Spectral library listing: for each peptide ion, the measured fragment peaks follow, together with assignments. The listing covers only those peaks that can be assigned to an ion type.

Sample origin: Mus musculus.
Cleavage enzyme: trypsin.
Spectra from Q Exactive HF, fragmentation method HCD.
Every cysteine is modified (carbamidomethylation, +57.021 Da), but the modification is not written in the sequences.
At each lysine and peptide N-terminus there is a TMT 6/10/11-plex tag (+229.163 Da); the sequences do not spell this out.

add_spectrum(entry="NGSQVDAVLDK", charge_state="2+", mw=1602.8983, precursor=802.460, data=[(230.1705, 100, "intact tag"), (376.2756, 68, "y1"), (830.4217, 45, "b6"), (616.3254, 26, "b4"), (901.4590, 20, "b7"), (774.4936, 20, "y5"), (344.2132, 17, "b1"), (488.2672, 15, "b3"), (604.3875, 15, "y3"), (491.3028, 15, "y2"), (1000.5270, 12, "b8"), (588.3309, 11, "a4"), (715.3948, 10, "b5"), (813.3947, 10, "b6-NH3"), (401.2341, 9, "b2"), (1228.6385, 7, "b10"), (889.5210, 7, "y6"), (316.2178, 7, "a1"), (703.4557, 7, "y4"), (687.3990, 6, "a5"), (460.2708, 6, "a3"), (972.5309, 4, "a8"), (988.5876, 4, "y7"), (1113.6095, 3, "b9"), (598.3138, 3, "b4-H2O"), (286.1399, 3, "internal VDA"), (884.4289, 2, "b7-NH3"), (873.4660, 2, "a7"), (698.3651, 1, "b5-NH3"), (812.4077, 1, "b6-H2O"), (373.2391, 1, "a2"), (1260.6960, 1, "y10"), (471.2405, 1, "b3-NH3"), (343.1609, 1, "internal QVD"), (793.9432, 1, "precursor-NH3++"), (1203.6791, 1, "y9")])
ID confidence: 99%

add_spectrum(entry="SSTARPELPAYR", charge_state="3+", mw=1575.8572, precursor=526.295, data=[(175.1191, 100, "y1"), (136.0758, 94, "immonium Y"), (845.4514, 75, "y7"), (506.2716, 70, "y4"), (619.3562, 46, "y5"), (505.2819, 45, "b3"), (227.1027, 44, "internal PE"), (230.1703, 42, "intact tag"), (715.3941, 37, "b5-NH3"), (158.0925, 34, "y1-NH3"), (321.1557, 30, "y2-NH3"), (479.7615, 29, "b7++"), (489.2456, 25, "y4-NH3"), (169.0972, 24, "internal PA"), (576.3186, 23, "b4"), (404.2344, 21, "b2"), (199.1077, 20, "internal PE-CO"), (487.2710, 17, "b3-H2O"), (141.1023, 16, "internal PA-CO"), (477.2864, 14, "a3"), (536.3030, 14, "b8++"), (584.8300, 14, "b9++"), (340.1868, 13, "internal PEL"), (748.3991, 13, "y6"), (366.7139, 12, "b5++"), (317.2016, 12, "b1"), (548.3241, 12, "a4"), (338.1819, 11, "y2"), (332.1606, 10, "internal PAY"), (409.2190, 10, "y3"), (941.4882, 10, "b7-NH3"), (730.3885, 7, "y6-H2O"), (1054.5684, 7, "b8-NH3"), (392.1928, 7, "y3-NH3"), (602.3294, 7, "y5-NH3"), (157.1084, 6, "y1-H2O"), (376.2396, 6, "a2"), (406.7277, 6, "b6-NH3++"), (289.2075, 5, "a1"), (235.1080, 3, "internal AY"), (173.0921, 3, "internal TA"), (253.6397, 3, "y4++"), (386.2234, 2, "b2-H2O"), (207.1129, 2, "internal AY-CO"), (828.4235, 2, "y7-NH3"), (630.8394, 2, "y11++")])
ID confidence: 99%

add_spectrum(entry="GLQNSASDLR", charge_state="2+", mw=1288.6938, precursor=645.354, data=[(288.2030, 100, "y2"), (175.1191, 37, "y1"), (230.1704, 16, "intact tag"), (1002.5063, 13, "b8"), (287.1915, 13, "b1"), (400.2754, 12, "b2"), (271.1764, 11, "y2-NH3"), (528.3346, 11, "b3"), (372.2804, 10, "a2"), (158.0925, 10, "y1-NH3"), (642.3777, 10, "b4"), (729.4099, 7, "b5"), (500.3388, 4, "a3"), (701.4152, 4, "a5"), (800.4471, 4, "b6"), (985.4774, 3, "b8-NH3"), (887.4773, 3, "b7"), (259.1968, 3, "a1"), (711.3995, 2, "b5-H2O"), (772.4533, 2, "a6"), (648.3298, 2, "y6"), (561.2990, 2, "y5"), (614.3825, 2, "a4"), (386.2035, 2, "y3-NH3"), (270.1923, 2, "y2-H2O"), (762.3737, 2, "y7"), (890.4329, 2, "y8"), (745.3476, 1, "y7-NH3"), (274.1030, 1, "internal ASD"), (243.1088, 1, "internal QN"), (157.1084, 1, "y1-H2O"), (159.0764, 1, "internal SA"), (184.0719, 1, "internal NS-H2O"), (242.1499, 1, "internal LQ"), (202.0822, 1, "internal NS"), (403.2294, 1, "y3"), (859.4837, 1, "a7"), (273.1193, 1, "internal NSA")])
ID confidence: 99%

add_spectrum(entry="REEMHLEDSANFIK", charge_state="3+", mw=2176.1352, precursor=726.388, data=[(376.2753, 100, "y1"), (230.1704, 91, "intact tag"), (489.3602, 50, "y2"), (456.7320, 31, "b5++"), (635.8103, 26, "b8++ iso1"), (120.0811, 25, "immonium F"), (758.3706, 24, "b4-NH3"), (775.3984, 23, "b4"), (627.3307, 22, "b3-NH3"), (636.4275, 20, "y3"), (635.3080, 17, "b8++"), (644.3566, 17, "b3"), (750.4704, 14, "y4"), (912.4551, 13, "b5"), (908.5392, 7, "y6"), (578.2967, 7, "b7++ iso1"), (577.7944, 6, "b7++"), (513.2745, 6, "b6++"), (386.2715, 6, "b1"), (322.6822, 6, "b3++"), (884.4589, 6, "a5"), (358.1606, 5, "internal LED"), (747.4026, 4, "a4"), (821.5104, 4, "y5"), (273.1196, 4, "internal SAN")])
ID confidence: 99%